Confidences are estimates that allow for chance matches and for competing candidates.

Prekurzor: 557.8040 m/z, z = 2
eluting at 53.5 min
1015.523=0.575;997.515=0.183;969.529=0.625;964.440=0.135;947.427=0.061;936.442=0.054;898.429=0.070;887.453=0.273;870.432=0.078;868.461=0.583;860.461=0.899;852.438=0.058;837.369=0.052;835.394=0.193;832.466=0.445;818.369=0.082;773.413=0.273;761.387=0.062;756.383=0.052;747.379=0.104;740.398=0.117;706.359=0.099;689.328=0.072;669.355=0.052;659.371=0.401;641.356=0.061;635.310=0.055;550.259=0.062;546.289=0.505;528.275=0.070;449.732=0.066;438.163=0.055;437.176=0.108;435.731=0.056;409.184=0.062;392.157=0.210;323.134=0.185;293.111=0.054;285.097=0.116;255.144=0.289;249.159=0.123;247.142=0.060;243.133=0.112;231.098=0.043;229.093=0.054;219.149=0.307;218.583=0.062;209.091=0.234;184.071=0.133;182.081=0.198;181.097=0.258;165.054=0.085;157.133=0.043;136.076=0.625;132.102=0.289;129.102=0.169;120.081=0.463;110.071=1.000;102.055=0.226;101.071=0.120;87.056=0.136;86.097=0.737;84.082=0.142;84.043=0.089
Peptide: VFQDRTLHV - 0.99
PTMs: none; Chemical formula: C50H79N15O14; Calculated monoisotopic mass: 1113.5931 Da; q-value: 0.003; Protein: GPI alpha-1,4-mannosyltransferase I, catalytic subunit (PIGM, Q9H3S5); Neutral mass: 1113.593 Da
Peaks accounted for:
- y2 +HV, 255.14
- y6, 740.40
- y7 +Q, 868.46
- y8 +F, 1015.52
- b2 +VF, 247.14
- b6, 747.38
- b7 +L, 860.46
- b8 +H, 997.52
- a2, 219.15
- a7, 832.47
- immonium Q-NH3, 84.04
- immonium L/I, 86.10
- immonium Q, 101.07
- immonium H, 110.07
- immonium F, 120.08

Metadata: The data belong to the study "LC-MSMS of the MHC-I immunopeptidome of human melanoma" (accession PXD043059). The sample under study is from Homo sapiens. Sample conditions: extract: MHC class I immunoprecipitated peptides. No protease was used to prepare these peptides. Recorded on orbitrap.